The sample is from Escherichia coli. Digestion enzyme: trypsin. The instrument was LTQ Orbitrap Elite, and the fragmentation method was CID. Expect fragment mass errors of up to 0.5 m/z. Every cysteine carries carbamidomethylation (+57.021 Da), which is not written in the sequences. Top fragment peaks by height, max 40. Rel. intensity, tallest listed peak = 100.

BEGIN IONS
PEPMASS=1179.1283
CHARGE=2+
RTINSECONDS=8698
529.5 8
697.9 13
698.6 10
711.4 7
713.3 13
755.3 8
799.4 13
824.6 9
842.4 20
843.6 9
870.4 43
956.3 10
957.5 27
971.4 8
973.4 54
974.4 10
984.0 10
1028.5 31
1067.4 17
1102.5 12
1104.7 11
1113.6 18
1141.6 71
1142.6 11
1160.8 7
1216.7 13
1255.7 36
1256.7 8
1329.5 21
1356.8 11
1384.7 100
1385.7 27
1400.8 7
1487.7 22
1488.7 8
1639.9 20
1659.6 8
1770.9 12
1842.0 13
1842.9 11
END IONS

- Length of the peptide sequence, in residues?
  A total of 23 residues.

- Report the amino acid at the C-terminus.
  L/I, leucine or isoleucine.

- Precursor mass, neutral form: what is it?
  The value is 2356.242 Da, the product of (m/z − 1.00728) and 2.

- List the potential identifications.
  RIVDTLTASALNEPSAMAAALEL
ID confidence: 0.99
Next best: nothing close

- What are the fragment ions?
  b6 at 698.6, b7 at 799.4, a8 at 842.4, b8 at 870.4, b9 at 957.5, y10 at 973.4, y10 13C at 974.4, b10 at 1028.5, y11 at 1102.5, b22++ or a11 at 1113.6, b11 at 1141.6, b11 13C at 1142.6, y12 at 1216.7, b12 at 1255.7, b12 13C at 1256.7, y13 at 1329.5, b13 at 1384.7, b13 13C at 1385.7, y14 at 1400.8, y15 at 1487.7, y15 13C at 1488.7, b16 at 1639.9, y17 at 1659.6, b17 at 1770.9, b18 at 1842.0, b18 13C at 1842.9

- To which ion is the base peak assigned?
  You are looking at b13 at m/z 1384.7, which corresponds to the first 13 residues (RIVDTLTASALNE), charge 1+.

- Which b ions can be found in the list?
  b6, b7, b8, b9, b10, b11, b12, b13, b16, b17 and b18.